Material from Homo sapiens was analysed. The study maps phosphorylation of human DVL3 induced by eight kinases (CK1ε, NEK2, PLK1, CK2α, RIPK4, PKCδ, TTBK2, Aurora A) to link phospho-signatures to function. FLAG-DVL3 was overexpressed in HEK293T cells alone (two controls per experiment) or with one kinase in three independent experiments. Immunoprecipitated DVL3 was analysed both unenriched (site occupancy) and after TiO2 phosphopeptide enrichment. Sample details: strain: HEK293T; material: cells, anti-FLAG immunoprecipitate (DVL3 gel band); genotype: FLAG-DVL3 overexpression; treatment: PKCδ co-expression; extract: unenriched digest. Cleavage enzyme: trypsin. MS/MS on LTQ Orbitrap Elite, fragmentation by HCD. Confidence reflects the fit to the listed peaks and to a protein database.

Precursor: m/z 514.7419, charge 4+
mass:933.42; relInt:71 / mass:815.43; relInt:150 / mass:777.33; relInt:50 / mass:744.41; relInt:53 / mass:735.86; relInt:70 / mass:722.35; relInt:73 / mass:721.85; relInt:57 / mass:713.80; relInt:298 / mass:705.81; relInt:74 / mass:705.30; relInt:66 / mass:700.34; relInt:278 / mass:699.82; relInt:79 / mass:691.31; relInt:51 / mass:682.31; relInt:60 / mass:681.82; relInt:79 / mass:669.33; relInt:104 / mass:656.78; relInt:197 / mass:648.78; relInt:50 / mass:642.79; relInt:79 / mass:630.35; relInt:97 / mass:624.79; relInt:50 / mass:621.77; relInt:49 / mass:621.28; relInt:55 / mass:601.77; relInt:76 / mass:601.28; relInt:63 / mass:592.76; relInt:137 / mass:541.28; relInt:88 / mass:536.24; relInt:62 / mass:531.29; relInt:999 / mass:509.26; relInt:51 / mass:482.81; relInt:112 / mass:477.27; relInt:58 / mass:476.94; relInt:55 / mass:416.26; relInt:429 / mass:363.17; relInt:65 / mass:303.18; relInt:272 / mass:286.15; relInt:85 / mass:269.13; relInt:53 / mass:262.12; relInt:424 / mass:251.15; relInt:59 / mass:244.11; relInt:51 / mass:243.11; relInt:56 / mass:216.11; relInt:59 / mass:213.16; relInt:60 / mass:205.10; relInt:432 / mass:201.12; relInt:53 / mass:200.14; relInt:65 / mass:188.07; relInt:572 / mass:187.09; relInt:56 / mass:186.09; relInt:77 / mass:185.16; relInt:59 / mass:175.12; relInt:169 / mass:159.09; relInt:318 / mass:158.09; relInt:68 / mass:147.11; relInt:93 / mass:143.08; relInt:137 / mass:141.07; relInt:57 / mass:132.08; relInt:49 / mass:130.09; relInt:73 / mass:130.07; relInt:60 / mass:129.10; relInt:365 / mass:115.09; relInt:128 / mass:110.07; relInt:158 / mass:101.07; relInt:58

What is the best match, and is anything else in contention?
ANM[Oxidation]DKDELHNQNVDLQR
Match confidence: almost certain, 99%

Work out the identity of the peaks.
immonium Q = 101.07, immonium H = 110.07, a_2 = 158.09, y_1 = 175.12, b_2 = 186.09, b_3-CH4SO = 269.13, y_2-NH3 = 286.15, y_2 = 303.18, y_3 = 416.26, y_4 = 531.29, b_10^2+ = 592.76, y_5 = 630.35, b_11^2+ = 656.78, b_12-NH3^2+ = 705.30, b_12-NH3^2+ isotope = 705.81, b_12^2+ = 713.80, y_6 = 744.41

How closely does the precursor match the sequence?
The deviation from the calculated m/z of 514.7433 is -2.7 ppm.

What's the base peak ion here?
The ion y_4 accounts for m/z 531.29: the last 4 residues (DLQR), charge 1+.

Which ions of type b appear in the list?
b2, b10, b11 and b12.